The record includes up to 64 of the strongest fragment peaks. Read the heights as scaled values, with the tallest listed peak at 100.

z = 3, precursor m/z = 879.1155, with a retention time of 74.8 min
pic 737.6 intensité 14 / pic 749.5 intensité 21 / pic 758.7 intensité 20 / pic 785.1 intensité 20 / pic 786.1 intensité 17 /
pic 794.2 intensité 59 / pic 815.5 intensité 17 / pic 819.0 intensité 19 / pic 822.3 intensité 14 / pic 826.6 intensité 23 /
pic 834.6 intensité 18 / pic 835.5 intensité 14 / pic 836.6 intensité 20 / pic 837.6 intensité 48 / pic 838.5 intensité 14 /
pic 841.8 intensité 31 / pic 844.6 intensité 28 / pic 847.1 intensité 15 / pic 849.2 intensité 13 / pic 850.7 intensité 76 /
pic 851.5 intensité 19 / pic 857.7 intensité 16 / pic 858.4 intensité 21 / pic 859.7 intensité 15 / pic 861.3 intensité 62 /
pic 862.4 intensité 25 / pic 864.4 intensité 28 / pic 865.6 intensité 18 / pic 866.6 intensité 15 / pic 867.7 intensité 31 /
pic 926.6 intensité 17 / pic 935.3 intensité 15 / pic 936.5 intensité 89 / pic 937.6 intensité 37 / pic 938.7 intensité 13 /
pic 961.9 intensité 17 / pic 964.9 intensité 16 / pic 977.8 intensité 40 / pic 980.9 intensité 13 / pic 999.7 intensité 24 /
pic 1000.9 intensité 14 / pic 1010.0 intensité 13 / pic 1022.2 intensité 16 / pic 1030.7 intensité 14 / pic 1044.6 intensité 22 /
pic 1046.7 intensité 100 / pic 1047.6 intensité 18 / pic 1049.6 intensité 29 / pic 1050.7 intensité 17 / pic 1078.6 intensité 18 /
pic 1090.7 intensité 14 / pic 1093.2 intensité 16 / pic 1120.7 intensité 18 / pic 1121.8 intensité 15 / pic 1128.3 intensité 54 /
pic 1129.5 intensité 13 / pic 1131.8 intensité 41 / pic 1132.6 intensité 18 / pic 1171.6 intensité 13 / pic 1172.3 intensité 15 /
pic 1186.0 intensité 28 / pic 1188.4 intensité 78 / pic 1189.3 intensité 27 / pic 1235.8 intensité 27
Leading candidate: IM[Oxidation]LGLPDRTNDSADAIVEDLVSFK (0.99)
Formula: C114H187N29O40S
Calculated monoisotopic mass: 2634.3211 Da
Precursor error: +1.4 ppm
Bonds covered: 11 of 23
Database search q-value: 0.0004
Residues whose order the peaks leave open: I1-M2, G4-L5, P6-A13, E18-D19, S22-K24
Fragment assignments:
- y7, 837.6
- y8, 936.5
- y9, 1049.6
- y10, 1120.7
- y11, 1235.8
- y19^2, 1046.7
- y21^2, 1131.8
- y22^2, 1188.4
- b14^2, 758.7
- b15^2, 794.2
- b16^2, 850.7
- b19^2, 1022.2
- b20^2, 1078.6
- b21^2, 1128.3
- y23^3 or b16-H2O^2, 841.8
- y7 M+1, 838.5
- y8 M+1, 937.6
- y9 M+1, 1050.7
- y10 M+1, 1121.8

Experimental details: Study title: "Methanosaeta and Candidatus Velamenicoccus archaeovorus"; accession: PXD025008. Proteolysis was carried out with trypsin. Mass spectrometer: LTQ Orbitrap Velos. Fragmentation method: CID. The fragment scans are low resolution (about ±0.5 m/z).